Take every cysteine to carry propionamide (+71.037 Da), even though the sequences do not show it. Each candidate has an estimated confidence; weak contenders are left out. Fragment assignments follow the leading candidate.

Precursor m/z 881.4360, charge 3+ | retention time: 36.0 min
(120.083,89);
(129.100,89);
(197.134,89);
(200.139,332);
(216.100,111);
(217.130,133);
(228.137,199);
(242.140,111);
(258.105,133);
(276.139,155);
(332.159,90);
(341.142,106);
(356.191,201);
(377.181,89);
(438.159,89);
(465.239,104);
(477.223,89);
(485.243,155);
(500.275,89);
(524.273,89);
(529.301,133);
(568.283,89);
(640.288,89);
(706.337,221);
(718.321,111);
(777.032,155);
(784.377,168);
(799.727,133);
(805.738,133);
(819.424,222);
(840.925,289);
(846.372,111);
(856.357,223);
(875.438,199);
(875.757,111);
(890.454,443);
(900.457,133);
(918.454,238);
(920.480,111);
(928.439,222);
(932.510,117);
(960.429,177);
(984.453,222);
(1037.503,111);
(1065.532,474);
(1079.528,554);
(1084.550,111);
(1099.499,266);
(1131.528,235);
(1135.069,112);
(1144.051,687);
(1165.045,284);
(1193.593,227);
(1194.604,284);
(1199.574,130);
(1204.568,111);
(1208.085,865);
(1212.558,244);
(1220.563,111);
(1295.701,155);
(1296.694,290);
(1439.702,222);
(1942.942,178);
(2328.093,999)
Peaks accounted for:
* 477.223 = y3
* 640.288 = y4
* 856.357 = y6
* 984.453 = y7
* 1099.499 = y8
* 1212.558 = y9
* 1439.702 = y11
* 784.377 = y12++
* 840.925 = y13++
* 890.454 = y14++
* 1942.942 = y15
* 1079.528 = y17++
* 1144.051 = y18++
* 1208.085 = y19++
* 228.137 = b2
* 356.191 = b3
* 485.243 = b4
* 1135.069 = y18-H2O++
* 1199.574 = y19-NH3++
* 568.283 = b5-H2O
* 846.372 = b7-NH3
* 200.139 = a2
* 875.438 = precursor-H2O+++
* 875.757 = precursor-NH3+++
* 377.181 = NYV internal
Leading candidate: NLQETNYVIQNLIDKSEYQCR
Match probability: 99%
Alternative assignments: -
Elemental formula: C113H180N32O39S
Precursor mass error: +2.1 ppm
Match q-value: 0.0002
Source protein: Titin (A0A8P4FY84)
Protein positions: 12418-12438
Taxon: Dicentrarchus labrax
Observed mass: 2641.286 Da
Residues whose order the peaks leave open: N1-L2, T5-N6, N11-L12, S16-E17, Q19-R21

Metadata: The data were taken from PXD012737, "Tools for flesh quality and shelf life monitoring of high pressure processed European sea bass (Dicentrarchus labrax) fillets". Species sampled: Dicentrarchus labrax. Conditions of this sample: run type: pooled QC. Proteolysis was carried out with trypsin. Acquired on TripleTOF 5600.